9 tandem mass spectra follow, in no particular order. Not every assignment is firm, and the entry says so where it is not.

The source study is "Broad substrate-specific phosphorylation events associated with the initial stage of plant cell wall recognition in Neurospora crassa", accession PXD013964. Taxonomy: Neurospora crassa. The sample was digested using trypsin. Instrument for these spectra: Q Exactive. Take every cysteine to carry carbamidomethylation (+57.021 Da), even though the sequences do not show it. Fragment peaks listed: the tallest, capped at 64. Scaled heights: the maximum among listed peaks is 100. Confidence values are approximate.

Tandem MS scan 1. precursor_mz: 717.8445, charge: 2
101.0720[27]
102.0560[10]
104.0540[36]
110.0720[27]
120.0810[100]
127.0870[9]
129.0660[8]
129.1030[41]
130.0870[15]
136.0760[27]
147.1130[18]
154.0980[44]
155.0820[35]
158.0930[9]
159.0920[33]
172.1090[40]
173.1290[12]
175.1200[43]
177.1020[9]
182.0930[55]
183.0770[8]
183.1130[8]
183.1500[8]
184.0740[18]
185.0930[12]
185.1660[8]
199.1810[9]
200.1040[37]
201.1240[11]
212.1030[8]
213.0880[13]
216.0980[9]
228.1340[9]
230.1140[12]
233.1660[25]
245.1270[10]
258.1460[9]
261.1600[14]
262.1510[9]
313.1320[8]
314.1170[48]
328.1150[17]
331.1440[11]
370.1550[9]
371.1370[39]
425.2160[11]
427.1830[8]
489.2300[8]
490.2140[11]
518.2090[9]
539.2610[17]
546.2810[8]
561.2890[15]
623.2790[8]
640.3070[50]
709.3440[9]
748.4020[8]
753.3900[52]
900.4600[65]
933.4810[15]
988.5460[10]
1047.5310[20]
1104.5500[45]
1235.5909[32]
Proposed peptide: QAMGFFLTNYSR, probability 99%
Modified residues: none
Labelled peaks:
101.0720: a1
104.0540: immonium M
120.0810: immonium F
136.0760: immonium Y
158.0930: y1-17
172.1090: a2
175.1200: y1
182.0930: b2-18
183.0770: b2-17
200.1040: b2
216.0980: TN internal
233.1660: FL-28 internal
245.1270: y2-17
261.1600: FL internal
262.1510: y2
313.1320: b3-18
314.1170: b3-17
331.1440: b3
370.1550: b4-18
371.1370: b4-17
425.2160: y3
518.2090: b5-17
539.2610: y4
623.2790: y5-17
640.3070: y5
753.3900: y6
900.4600: y7
1047.5310: y8
1104.5500: y9
1235.5909: y10

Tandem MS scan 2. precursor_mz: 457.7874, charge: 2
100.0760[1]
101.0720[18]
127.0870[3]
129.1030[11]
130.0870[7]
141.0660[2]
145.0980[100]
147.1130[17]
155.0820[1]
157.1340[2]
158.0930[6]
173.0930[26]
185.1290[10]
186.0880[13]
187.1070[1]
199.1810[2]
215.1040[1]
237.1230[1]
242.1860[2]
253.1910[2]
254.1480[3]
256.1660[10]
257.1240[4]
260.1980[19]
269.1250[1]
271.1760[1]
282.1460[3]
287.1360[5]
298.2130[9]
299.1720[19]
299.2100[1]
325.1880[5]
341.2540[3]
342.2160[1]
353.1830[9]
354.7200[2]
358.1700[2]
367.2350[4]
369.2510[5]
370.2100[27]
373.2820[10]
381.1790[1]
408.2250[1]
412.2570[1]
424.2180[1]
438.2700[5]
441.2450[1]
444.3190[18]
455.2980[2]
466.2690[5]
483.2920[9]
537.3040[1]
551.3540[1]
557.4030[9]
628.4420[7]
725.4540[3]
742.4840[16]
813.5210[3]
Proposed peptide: TANALALLK, probability 99%
Modified residues: none
Labelled peaks:
129.1030: y1-18
130.0870: y1-17
145.0980: a2
147.1130: y1
155.0820: b2-18
157.1340: AL-28 internal
158.0930: AN-28 internal
173.0930: b2
185.1290: AL internal
186.0880: AN internal
242.1860: y2-18
256.1660: ALA internal
257.1240: ANA internal
260.1980: y2
269.1250: b3-18
287.1360: b3
298.2130: LAL internal
299.1720: NAL internal
358.1700: b4
369.2510: ALAL internal
370.2100: ANAL internal
373.2820: y3
444.3190: y4
557.4030: y5
628.4420: y6
725.4540: y7-17
742.4840: y7
813.5210: y8

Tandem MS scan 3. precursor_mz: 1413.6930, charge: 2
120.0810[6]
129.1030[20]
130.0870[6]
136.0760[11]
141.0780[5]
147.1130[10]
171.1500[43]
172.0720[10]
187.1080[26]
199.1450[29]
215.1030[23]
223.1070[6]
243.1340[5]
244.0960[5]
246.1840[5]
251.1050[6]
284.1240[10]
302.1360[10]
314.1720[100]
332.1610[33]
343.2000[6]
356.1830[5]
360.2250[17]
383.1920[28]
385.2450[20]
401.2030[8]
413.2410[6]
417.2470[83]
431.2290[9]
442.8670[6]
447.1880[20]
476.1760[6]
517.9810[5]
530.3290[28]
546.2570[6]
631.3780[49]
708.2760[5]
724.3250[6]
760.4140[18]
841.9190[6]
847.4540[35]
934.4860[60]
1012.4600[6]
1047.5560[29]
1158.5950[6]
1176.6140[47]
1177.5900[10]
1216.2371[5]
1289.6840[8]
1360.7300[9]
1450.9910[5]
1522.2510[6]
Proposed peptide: VVDVSYGGENGFNQAIELSSETLGNVK, probability 99%
Modified residues: none
Labelled peaks:
120.0810: immonium F
129.1030: y1-18
130.0870: y1-17
136.0760: immonium Y
147.1130: y1
171.1500: a2
172.0720: NG internal
187.1080: VS internal
199.1450: b2
215.1030: VD internal
223.1070: SY-28 internal
243.1340: IE internal
246.1840: y2
251.1050: SY internal
284.1240: DVS-18 internal
302.1360: DVS internal
314.1720: b3
343.2000: y3-17
360.2250: y3
385.2450: a4
401.2030: VDVS internal
413.2410: b4
417.2470: y4
530.3290: y5
631.3780: y6
760.4140: y7
847.4540: y8
934.4860: y9
1158.5950: y11-18
1176.6140: y11
1360.7300: y13

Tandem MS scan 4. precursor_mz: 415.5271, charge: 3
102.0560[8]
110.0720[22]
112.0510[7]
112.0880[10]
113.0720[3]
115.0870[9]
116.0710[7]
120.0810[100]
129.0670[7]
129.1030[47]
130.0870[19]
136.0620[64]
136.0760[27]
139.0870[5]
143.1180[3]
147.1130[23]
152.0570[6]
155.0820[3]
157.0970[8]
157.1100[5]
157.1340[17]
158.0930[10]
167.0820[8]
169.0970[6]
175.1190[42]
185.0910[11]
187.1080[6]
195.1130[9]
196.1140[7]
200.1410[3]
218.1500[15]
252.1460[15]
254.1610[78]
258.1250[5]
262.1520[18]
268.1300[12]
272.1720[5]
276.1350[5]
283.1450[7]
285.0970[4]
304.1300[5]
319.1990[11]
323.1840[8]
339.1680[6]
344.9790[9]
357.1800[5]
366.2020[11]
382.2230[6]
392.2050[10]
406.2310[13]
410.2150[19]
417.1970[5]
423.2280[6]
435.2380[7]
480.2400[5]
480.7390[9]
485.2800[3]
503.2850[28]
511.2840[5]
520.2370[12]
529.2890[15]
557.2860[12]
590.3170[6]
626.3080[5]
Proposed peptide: RPS(+79.97)SFSPSTAK, probability 55% or RPSS(+79.97)FSPSTAK, probability 30% or RPSSFS(+79.97)PSTAK, probability 10%
The site of the modification is ambiguous.
Labelled peaks for the first candidate:
112.0880: immonium R-17
120.0810: immonium F
129.1030: y1-18
130.0870: y1-17
147.1130: y1
200.1410: y2-18
218.1500: y2
252.1460: y5^2+
254.1610: b2
319.1990: y3
323.1840: b3-98
357.1800: PSTA internal
406.2310: y4
410.2150: b4-98
503.2850: y5
557.2860: b5-98
590.3170: y6

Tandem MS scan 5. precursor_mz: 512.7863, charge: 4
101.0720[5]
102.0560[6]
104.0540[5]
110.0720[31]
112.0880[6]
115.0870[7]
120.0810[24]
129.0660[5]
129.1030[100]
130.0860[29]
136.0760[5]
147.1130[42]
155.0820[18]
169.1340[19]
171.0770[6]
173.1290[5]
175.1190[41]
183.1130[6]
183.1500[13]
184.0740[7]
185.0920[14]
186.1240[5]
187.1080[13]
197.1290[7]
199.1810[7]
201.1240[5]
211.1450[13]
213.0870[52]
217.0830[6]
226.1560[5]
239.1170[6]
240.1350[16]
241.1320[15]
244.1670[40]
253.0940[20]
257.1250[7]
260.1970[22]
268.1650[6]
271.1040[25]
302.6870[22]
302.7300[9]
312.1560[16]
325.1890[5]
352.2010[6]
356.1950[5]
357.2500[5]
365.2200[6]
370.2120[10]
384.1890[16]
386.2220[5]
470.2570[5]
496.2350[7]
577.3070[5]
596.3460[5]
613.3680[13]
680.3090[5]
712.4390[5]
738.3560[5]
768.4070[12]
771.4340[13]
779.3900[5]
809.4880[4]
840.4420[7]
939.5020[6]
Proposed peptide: KKSY(+79.97)PLISEIPVQQLPK, probability 55% or KKSYPLIS(+79.97)EIPVQQLPK, probability 15% or KKS(+79.97)YPLISEIPVQQLPK, probability 15%
The site of the modification is ambiguous.
Labelled peaks for the first candidate:
101.0720: immonium Q
102.0560: immonium E
129.1030: b2^2+
130.0860: y1-17
136.0760: immonium Y
147.1130: y1
226.1560: y2-18
244.1670: y2
325.1890: PVQ internal
356.1950: VQQ internal
357.2500: y3
370.2120: QQL internal
596.3460: y5-17
613.3680: y5
712.4390: y6
779.3900: b6-18
809.4880: y7

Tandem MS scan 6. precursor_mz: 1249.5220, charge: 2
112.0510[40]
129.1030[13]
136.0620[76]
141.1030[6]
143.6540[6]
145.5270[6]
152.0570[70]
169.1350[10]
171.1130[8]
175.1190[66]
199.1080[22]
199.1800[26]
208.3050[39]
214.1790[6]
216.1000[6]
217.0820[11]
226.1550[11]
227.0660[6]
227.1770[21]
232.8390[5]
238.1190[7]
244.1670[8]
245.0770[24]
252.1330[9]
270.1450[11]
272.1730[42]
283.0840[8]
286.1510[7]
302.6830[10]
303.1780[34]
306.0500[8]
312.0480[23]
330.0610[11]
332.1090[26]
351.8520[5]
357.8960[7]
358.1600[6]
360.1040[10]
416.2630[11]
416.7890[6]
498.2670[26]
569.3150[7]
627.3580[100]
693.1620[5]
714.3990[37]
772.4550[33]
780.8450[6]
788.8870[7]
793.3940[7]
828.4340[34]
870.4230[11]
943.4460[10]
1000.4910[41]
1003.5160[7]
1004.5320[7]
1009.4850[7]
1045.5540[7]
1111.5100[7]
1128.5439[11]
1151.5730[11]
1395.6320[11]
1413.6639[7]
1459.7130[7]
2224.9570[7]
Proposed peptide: LLSEDEDGQTS(+79.97)DQGDNSPNLQR, probability 60% or LLSEDEDGQT(+79.97)SDQGDNSPNLQR, probability 25% or other, probability 15%
The site of the modification is ambiguous.
Labelled peaks for the first candidate:
175.1190: y1
199.1800: a2
227.1770: b2
286.1510: y2-17
303.1780: y2
332.1090: SED internal
360.1040: DED internal
416.2630: y3
627.3580: y5
714.3990: y6
828.4340: y7
1000.4910: y9
1111.5100: y10-17
1128.5439: y10

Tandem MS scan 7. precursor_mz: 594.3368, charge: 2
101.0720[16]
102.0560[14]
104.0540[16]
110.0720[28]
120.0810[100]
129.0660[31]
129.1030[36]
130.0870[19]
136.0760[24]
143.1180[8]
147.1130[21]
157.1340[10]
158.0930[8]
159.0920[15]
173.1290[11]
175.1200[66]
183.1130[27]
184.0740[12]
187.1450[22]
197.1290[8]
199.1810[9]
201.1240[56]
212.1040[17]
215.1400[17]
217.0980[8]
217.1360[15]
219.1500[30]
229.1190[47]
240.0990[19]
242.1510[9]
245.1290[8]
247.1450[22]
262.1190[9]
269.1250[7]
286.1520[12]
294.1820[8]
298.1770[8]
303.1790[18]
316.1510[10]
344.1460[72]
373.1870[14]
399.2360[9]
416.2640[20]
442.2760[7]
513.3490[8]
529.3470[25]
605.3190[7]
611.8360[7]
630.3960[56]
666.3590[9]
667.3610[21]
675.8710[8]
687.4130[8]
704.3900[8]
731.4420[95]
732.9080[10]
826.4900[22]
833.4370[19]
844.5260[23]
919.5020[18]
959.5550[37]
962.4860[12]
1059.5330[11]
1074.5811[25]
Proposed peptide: LDDLTTLLQR, probability 99%
Modified residues: none
Labelled peaks:
101.0720: immonium Q
158.0930: y1-17
175.1200: y1
187.1450: LT-28 internal
197.1290: LT-18 internal
201.1240: a2
215.1400: LT internal
229.1190: b2
242.1510: LQ internal
286.1520: y2-17
303.1790: y2
316.1510: a3
344.1460: b3
399.2360: y3-17
416.2640: y3
529.3470: y4
630.3960: y5
731.4420: y6
844.5260: y7
959.5550: y8
1074.5811: y9

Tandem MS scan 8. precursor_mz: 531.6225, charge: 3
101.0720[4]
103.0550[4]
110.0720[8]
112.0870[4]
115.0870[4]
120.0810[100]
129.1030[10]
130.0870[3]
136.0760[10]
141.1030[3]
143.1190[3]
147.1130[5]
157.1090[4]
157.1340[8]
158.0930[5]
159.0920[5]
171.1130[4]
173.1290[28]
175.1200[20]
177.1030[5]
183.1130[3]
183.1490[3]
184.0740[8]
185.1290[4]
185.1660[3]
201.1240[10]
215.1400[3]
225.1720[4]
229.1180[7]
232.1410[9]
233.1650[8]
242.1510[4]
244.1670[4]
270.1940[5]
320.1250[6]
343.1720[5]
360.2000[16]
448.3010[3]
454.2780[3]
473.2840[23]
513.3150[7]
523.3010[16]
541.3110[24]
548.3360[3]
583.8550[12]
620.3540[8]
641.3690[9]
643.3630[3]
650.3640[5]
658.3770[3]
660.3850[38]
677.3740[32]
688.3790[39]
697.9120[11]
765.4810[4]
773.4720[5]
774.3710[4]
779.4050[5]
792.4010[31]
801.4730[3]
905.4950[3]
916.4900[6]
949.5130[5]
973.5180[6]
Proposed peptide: RLPSSFIDGFLQGR, probability 99%
Modified residues: none
Labelled peaks:
101.0720: immonium Q
112.0870: immonium R-17
120.0810: immonium F
157.1090: y1-18
158.0930: y1-17
175.1200: y1
201.1240: ID-28 internal
229.1180: ID internal
232.1410: y2
242.1510: LQ internal
270.1940: b2
320.1250: DGF internal
343.1720: y3-17
360.2000: y3
454.2780: b4
473.2840: y4
513.3150: a5
523.3010: b5-18
541.3110: b5
620.3540: y5
660.3850: a6
677.3740: y6
688.3790: b6
792.4010: y7
905.4950: y8
916.4900: b8
973.5180: b9

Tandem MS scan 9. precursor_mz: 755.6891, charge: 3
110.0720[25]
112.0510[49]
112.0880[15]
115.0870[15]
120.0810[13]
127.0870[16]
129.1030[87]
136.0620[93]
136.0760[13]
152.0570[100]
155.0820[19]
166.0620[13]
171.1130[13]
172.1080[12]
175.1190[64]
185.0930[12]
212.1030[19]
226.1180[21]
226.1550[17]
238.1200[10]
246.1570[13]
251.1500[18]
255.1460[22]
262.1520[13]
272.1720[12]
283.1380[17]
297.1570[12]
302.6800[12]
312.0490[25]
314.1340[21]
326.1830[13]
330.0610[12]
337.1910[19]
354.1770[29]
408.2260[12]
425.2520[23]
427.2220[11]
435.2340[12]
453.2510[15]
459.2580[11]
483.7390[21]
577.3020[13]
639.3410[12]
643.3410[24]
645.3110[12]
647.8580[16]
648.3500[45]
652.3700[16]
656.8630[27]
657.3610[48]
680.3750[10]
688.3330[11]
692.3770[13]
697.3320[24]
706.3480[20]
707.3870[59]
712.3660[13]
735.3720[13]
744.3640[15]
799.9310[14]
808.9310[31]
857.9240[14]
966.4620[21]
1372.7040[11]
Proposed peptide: GPGAAVPTDIPKS(+79.97)SS(+79.97)PRPQSR, probability 30% or GPGAAVPTDIPKSS(+79.97)S(+79.97)PRPQSR, probability 25% or GPGAAVPT(+79.97)DIPKSSS(+79.97)PRPQSR, probability 15% or GPGAAVPTDIPKS(+79.97)S(+79.97)SPRPQSR, probability 10% or other, probability 20%
The site of the modification is ambiguous.
Labelled peaks for the first candidate:
112.0880: immonium R-17
127.0870: a2
155.0820: b2
175.1190: y1
212.1030: b3
255.1460: a4
262.1520: y2
283.1380: b4
326.1830: a5
354.1770: b5
425.2520: a6
435.2340: b6-18
453.2510: b6
857.9240: y15-98^2+